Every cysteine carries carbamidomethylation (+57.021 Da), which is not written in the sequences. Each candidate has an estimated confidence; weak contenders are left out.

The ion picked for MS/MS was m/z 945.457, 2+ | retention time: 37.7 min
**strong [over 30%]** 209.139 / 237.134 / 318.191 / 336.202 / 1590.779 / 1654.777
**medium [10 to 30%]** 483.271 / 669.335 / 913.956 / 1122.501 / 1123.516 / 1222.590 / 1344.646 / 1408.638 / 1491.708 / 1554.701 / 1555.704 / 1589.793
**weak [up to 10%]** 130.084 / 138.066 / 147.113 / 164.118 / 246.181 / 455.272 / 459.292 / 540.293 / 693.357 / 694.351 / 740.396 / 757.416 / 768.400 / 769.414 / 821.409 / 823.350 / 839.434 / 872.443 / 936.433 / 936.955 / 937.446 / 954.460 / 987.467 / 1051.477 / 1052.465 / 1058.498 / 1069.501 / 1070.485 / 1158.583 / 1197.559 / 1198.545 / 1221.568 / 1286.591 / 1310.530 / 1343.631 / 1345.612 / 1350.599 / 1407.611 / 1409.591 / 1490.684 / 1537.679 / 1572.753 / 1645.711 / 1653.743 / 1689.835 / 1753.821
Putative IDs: {"HVVFGEVADDQSM[+15.9949]NVVK": "almost certain, 99%"}
Chemical formula: C81H128N22O28S; Calculated monoisotopic mass: 1888.8989 Da; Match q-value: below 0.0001; Order not shown by the fragments: H1-V2, S12-M13, N14-V15
Explained peaks: y1-NH3 (130.084), y1 (147.113), a2 (209.139), b2 (237.134), y2 (246.181), b3-H2O (318.191), b3 (336.202), a4 (455.272), y4 (459.292), b4 (483.271), b5 (540.293), b6 (669.335), y6 (693.357), y7-CH4SO (757.416), b7 (768.400), y7 (821.409), b8 (839.434), y8-CH4SO (872.443), y8 (936.433), precursor-NH3++ (936.955), b9 (954.460), y9-CH4SO (987.467), y9 (1051.477), b10 (1069.501), y10 (1122.501), b11 (1197.559), y11 (1221.568), y13-CH4SO (1343.631), y12 (1350.599), y14-NH3 (1537.679), y14 (1554.701)

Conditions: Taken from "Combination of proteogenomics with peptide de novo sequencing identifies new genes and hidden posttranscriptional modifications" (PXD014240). The sample under study is from Sordaria macrospora. Recorded for this sample: strain: R19027 (wild type); genotype: wild type; genome: PRJNA391581; material: mycelium; time: 7 days; medium: BMM liquid medium; method: trypsin digestion, pH 8. Proteolysis was carried out with trypsin.